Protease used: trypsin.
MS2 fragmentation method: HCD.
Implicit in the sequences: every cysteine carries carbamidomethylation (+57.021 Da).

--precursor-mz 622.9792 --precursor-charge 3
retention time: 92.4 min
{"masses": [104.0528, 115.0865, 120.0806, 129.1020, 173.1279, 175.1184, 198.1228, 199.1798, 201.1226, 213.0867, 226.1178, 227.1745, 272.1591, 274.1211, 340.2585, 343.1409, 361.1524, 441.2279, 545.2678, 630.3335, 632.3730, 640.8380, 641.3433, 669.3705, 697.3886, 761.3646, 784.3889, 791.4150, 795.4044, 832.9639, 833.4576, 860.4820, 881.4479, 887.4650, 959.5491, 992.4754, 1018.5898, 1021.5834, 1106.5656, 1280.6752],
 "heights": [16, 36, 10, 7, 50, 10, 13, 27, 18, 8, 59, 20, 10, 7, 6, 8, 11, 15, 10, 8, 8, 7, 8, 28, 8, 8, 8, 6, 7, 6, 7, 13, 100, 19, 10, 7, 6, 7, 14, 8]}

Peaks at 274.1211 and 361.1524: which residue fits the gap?
Between the peaks lies a gap of 87.0313, matching serine (S), for which the residue mass is 87.0320.

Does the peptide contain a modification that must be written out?
No modification to report.

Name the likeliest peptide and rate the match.
ICSLVGMPQPDFSFLR (prob. 99%)

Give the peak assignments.
175.1184,y1 +R
669.3705,y5
784.3889,y6 +D
881.4479,y7 +P
441.2279,y7 2+
1106.5656,y9 +PQ
274.1211,b2 +IC
361.1524,b3 +S
761.3646,b7
992.4754,y8-NH3
545.2678,y9-NH3 2+
343.1409,b3-H2O
173.1279,int(SL-CO)
198.1228,int(PQ-CO)
201.1226,int(SL)
213.0867,int(PD)
226.1178,int(PQ)
104.0528,immonium M
120.0806,immonium F

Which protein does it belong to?
5'-3' exoribonuclease 1 (XRN1, Q8IZH2), residues 1449 to 1464.

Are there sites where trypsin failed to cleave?
No site was missed.